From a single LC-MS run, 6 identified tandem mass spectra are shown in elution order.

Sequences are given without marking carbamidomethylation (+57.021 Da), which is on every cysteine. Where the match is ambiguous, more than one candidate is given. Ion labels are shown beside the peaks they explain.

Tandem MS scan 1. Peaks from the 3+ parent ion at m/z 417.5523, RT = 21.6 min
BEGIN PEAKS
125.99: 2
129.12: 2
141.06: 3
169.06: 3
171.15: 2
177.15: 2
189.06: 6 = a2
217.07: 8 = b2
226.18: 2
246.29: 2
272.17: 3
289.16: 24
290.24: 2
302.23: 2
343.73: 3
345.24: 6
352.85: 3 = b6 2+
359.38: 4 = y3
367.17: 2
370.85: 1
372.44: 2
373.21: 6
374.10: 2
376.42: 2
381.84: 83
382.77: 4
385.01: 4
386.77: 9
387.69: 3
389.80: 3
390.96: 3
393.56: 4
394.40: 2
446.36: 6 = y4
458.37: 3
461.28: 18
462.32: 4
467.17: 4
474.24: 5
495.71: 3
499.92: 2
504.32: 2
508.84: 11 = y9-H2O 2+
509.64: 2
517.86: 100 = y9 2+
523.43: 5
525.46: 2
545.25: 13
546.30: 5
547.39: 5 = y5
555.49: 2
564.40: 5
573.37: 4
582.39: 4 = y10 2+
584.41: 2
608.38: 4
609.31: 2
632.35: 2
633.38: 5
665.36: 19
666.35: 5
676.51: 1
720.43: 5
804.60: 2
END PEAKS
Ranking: {"SETEKETSLVK": "99%"}

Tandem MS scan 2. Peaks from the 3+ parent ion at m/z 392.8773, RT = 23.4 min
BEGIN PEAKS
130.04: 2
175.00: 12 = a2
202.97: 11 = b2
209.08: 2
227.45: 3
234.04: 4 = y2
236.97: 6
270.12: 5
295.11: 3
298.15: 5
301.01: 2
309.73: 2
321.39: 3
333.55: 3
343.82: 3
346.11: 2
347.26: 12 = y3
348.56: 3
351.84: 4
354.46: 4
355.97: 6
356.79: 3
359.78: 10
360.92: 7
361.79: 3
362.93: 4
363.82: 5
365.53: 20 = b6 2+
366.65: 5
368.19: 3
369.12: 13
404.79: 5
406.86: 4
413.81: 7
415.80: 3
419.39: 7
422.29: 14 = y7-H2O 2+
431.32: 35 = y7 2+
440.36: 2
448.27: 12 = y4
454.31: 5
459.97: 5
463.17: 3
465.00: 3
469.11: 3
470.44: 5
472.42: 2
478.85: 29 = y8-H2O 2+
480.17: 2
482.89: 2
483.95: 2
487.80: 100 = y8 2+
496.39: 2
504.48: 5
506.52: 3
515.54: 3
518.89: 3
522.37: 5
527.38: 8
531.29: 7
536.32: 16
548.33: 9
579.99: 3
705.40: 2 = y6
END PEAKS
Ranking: {"DSLREQTLSK": "99%"}

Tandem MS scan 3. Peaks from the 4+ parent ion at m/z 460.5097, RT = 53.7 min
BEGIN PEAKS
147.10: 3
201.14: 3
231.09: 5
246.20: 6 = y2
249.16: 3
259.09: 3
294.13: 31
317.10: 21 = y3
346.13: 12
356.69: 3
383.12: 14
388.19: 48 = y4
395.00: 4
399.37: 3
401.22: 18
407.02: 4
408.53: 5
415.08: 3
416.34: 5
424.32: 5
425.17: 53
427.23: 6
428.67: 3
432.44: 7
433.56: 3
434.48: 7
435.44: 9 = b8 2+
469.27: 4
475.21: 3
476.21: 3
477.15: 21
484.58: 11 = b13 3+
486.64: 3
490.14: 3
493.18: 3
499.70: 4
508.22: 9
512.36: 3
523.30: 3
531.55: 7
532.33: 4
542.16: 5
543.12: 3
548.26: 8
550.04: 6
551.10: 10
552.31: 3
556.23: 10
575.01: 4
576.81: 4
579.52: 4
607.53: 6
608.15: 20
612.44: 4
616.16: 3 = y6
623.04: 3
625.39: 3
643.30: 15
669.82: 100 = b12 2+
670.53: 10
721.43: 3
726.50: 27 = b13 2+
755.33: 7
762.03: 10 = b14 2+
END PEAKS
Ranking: {"LPHISSHPLLQDLAAAR": "99%"}

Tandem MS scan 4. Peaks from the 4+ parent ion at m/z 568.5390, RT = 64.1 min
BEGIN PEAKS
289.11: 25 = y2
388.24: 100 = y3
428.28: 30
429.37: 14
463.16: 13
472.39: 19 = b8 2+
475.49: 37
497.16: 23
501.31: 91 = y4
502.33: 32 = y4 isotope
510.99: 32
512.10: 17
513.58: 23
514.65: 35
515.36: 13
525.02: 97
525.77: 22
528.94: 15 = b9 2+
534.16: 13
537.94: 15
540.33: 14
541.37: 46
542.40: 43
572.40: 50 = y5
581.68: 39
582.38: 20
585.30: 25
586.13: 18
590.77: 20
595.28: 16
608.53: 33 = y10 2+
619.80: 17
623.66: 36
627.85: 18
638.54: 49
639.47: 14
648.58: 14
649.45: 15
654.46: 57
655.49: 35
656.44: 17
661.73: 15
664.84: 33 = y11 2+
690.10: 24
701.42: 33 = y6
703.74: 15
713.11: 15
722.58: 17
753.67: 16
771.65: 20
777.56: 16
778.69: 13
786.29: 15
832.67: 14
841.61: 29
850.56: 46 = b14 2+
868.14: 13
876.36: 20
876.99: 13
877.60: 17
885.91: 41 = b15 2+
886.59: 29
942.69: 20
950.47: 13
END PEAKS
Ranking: {"EKIDLENTLEQEQEALVNR": "90%"}

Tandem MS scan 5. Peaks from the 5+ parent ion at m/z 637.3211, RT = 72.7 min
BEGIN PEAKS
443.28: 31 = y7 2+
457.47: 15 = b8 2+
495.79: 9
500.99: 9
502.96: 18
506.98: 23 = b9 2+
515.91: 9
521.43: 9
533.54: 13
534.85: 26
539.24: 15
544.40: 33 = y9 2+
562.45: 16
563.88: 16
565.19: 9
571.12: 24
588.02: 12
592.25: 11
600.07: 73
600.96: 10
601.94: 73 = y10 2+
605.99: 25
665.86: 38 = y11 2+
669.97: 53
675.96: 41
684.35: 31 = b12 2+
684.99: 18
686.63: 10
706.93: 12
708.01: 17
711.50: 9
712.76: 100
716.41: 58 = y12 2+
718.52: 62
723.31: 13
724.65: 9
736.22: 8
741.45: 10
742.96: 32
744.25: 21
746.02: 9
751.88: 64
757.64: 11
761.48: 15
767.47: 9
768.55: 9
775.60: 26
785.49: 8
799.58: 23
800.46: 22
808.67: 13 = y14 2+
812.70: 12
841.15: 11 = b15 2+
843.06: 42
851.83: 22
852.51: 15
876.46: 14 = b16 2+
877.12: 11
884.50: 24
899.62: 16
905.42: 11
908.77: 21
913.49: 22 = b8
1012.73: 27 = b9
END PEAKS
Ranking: {"KPSETQELVQQVLSLATQDSDNPDLRDR": "99%"}

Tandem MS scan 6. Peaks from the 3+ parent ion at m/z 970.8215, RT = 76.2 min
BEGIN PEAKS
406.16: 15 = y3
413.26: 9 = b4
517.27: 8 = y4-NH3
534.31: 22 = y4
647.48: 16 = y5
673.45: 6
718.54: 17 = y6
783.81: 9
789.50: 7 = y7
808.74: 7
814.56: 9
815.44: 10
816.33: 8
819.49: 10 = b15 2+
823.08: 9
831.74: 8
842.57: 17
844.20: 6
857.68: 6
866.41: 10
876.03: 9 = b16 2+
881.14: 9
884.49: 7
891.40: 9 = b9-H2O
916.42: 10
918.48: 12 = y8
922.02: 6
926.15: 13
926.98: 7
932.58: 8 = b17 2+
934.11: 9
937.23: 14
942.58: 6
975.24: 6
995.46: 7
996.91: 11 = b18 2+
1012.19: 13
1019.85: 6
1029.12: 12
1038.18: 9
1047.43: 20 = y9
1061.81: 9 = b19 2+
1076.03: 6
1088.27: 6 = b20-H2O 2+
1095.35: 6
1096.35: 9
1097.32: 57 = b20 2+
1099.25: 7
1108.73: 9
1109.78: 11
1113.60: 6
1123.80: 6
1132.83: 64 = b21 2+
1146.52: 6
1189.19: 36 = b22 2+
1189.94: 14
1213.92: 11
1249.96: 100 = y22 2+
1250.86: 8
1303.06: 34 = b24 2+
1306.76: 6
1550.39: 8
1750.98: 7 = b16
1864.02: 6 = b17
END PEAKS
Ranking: {"DLALPVGNELEEDLEILEEAALQVCK": "90%"}

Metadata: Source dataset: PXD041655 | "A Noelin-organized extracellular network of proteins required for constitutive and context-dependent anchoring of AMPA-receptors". The study's record names Mus musculus and Rattus norvegicus. Brain membranes solubilized in ComplexioLyte buffers, immunoprecipitated, run briefly on SDS-PAGE, silver-stained lanes cut into 2-3 sections, in-gel trypsin digestion; nanoLC C18 acetic acid/acetonitrile gradient, Orbitrap Elite positive mode, top-10 CID. Recorded for this sample: method: Orbitrap Elite, nanoLC-MS/MS, CID top-10, positive; genotype: wild type; treatment: affinity purification with anti-GluA1-4 antibody mix. Enzyme: trypsin. Method used for fragmentation: CID. The fragment scans are low resolution (about ±0.5 m/z).